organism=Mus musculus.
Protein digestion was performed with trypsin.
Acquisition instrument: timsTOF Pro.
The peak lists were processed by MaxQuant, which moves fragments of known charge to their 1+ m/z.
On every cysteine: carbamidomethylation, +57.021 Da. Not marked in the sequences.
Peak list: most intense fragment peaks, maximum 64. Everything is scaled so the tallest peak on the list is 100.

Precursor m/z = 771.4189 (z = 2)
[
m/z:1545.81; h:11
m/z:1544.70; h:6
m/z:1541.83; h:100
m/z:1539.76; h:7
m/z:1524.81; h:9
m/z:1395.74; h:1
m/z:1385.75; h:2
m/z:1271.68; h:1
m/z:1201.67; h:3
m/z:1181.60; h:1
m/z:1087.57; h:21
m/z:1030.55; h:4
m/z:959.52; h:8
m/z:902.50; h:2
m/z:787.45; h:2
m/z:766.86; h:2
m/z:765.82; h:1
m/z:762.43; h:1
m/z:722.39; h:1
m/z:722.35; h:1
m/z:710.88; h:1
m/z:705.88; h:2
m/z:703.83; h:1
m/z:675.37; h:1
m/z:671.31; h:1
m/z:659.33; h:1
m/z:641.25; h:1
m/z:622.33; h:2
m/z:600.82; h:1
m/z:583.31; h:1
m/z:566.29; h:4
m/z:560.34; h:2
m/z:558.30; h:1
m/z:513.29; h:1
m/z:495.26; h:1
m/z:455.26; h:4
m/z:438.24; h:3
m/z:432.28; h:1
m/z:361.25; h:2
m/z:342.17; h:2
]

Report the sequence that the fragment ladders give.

Neutral mass 1540.823 Da (precursor m/z 771.4189, 2+).

Stepping through the y ions from the C-terminus, beginning from water plus a proton (19.018):
y(n) 361.25: +342.23 = residues not identified by this step
y(n) 432.28: +71.03 = A
y(n) 560.34: +128.06 = Q
y(n) 675.37: +115.03 = D
y(n) 902.50: +227.13 = maybe A + R, or L/I + N, or Q + V; order not shown
y(n) 959.52: +57.02 = G
y(n) 1030.55: +71.03 = A
y(n) 1087.57: +57.02 = G
y(n) 1271.68: +184.11 = maybe A + L/I; order not shown
From the final y ion to the full peptide (MH+): 270.15 = maybe N + R; order not shown

b series, read from the N-terminus, starting from a proton (1.007):
b(n) 342.17: +341.16 = residues not identified by this step
b(n) 455.26: +113.09 = L/I
b(n) 583.31: +128.05 = maybe Q, or A + G; order not shown
b(n) 1181.60: +598.29 = residues not identified by this step
b(n) 1395.74: +214.14 = maybe L/I + T; order not shown
End of the b ladder to MH+ - H2O: 128.08 = K

Joining the ladders at b 342.17 and y 1271.68: 71.01 = A

Together the steps give [270.15 Da]ALGAG[227.13 Da]DQA[214.14 Da]K, with each open stretch written as its mass. Mass does not tell L from I, so L stands for either.

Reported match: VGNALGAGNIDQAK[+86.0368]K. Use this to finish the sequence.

- VGN: calculated 270.133, observed 270.15
- NI: calculated 227.127, observed 227.13
- K[+86.0368]: calculated 214.132, observed 214.14
Calculated mass 1540.821 Da; observed 1540.823 Da.

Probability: 0.90
Peaks accounted for:
* 342.17 = b4
* 361.25 = y2
* 432.28 = y3
* 438.24 = b5-NH3
* 455.26 = b5
* 495.26 = b6-NH3
* 560.34 = y4
* 566.29 = b7-NH3
* 583.31 = b7
* 622.33 = b8-H2O
* 675.37 = y5
* 902.50 = y7
* 959.52 = y8
* 1030.55 = y9
* 1087.57 = y10
* 1181.60 = b13
* 1271.68 = y12
* 1385.75 = y13
* 1395.74 = b14
* 1541.83 = parent